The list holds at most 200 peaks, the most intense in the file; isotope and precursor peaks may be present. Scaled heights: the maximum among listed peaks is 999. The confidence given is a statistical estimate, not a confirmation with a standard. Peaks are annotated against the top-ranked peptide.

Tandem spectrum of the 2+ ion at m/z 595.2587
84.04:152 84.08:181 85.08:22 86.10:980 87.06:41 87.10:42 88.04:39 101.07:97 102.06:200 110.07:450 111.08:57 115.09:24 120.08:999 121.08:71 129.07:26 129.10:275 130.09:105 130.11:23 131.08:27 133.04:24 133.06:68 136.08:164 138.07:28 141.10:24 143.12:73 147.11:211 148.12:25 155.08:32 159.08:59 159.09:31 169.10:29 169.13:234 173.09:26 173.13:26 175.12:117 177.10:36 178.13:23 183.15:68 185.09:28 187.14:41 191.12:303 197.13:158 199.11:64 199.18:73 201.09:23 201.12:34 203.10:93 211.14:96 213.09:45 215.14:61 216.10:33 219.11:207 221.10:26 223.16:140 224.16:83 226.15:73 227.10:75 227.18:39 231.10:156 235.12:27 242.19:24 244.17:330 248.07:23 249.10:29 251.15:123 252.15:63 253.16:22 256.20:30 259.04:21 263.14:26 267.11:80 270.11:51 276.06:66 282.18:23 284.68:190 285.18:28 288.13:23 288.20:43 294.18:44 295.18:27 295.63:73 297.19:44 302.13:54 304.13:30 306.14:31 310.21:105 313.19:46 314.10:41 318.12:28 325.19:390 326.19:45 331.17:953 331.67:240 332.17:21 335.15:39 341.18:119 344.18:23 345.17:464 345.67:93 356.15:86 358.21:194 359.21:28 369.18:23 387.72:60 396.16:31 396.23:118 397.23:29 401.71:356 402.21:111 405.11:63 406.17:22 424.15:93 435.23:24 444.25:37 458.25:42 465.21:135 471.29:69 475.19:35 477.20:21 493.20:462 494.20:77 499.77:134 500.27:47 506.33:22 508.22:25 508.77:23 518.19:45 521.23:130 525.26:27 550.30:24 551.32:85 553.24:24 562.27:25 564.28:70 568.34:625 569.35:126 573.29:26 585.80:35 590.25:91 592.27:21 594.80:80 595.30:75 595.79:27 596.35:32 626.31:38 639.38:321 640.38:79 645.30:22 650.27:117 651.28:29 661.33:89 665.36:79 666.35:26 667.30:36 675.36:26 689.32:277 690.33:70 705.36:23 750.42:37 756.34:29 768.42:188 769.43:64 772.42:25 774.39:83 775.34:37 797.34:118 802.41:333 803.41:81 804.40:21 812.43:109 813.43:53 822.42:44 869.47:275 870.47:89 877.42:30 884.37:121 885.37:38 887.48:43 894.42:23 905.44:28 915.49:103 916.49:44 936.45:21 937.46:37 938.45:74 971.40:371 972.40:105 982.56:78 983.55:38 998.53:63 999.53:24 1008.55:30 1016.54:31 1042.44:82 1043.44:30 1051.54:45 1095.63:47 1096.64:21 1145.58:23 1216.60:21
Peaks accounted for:
immonium E-H2O: 84.04
immonium E: 102.06
immonium F: 120.08
immonium F M+1: 121.08
immonium C(cam): 133.04
immonium W: 159.09
y1: 175.12
a2: 191.12
b2: 219.11
b3-H2O: 288.13
b3: 306.14
y2-NH3: 318.12
y2: 335.15
y7-H2O++: 477.20
y3: 521.23
y4: 650.27
y4 M+1: 651.28
y5: 797.34
y6: 884.37
y6 M+1: 885.37
y7: 971.40
y7 M+1: 972.40
y8: 1042.44
y8 M+1: 1043.44
Sequence: FASSFEWC(cam)R
Match probability: 99%
Could also be: none close
Modifications: carbamidomethylation on C8
Chemical formula: C54H72N14O15S
Share of listed intensity explained: 17%
Observed mass: 1188.503 Da
Peptide ends: one end was not made by the enzyme
Stretches of unproven order: none

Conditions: The sample was prepared from Homo sapiens. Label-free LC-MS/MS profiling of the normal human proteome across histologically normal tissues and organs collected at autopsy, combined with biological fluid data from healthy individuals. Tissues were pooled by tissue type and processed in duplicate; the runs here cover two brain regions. Sample details: material: frontal cortex; clinical group: normal. enzyme=trypsin. Fragment spectra were generated by HCD and measured on Q Exactive HF.